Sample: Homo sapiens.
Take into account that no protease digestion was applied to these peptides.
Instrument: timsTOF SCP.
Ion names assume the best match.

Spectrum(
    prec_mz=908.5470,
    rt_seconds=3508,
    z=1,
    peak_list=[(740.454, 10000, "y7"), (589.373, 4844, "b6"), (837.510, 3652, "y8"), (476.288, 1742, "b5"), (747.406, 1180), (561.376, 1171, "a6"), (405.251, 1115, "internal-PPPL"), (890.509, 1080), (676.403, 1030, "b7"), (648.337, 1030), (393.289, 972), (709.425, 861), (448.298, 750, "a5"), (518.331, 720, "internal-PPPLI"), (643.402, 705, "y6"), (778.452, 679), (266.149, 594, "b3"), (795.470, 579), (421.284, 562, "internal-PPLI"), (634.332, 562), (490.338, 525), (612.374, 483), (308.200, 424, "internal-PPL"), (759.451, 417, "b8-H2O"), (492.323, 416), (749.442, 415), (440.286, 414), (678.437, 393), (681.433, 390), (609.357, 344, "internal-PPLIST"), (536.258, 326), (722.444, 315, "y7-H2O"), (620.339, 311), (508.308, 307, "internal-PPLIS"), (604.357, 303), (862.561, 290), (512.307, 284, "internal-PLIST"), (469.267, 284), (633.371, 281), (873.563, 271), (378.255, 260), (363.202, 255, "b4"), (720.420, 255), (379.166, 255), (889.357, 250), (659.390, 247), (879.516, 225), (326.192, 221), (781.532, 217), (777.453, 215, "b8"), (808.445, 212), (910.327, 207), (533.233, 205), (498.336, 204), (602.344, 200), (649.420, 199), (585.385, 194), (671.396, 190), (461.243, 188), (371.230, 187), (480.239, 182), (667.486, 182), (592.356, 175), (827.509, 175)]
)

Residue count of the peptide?
The peptide is 9 residues long.

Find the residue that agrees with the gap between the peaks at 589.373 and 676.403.
Gap 87.030: serine (S), residue mass 87.032.

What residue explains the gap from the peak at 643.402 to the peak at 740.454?
The spacing comes out at 97.052. That corresponds to proline (P), residue mass 97.053.

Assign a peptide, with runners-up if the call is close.
APPPLISTL (0.99)

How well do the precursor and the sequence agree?
The expected m/z is 908.5451, making the error +2.0 ppm.

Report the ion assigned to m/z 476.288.
m/z 476.288: b5, the first 5 residues (APPPL), charge 1+.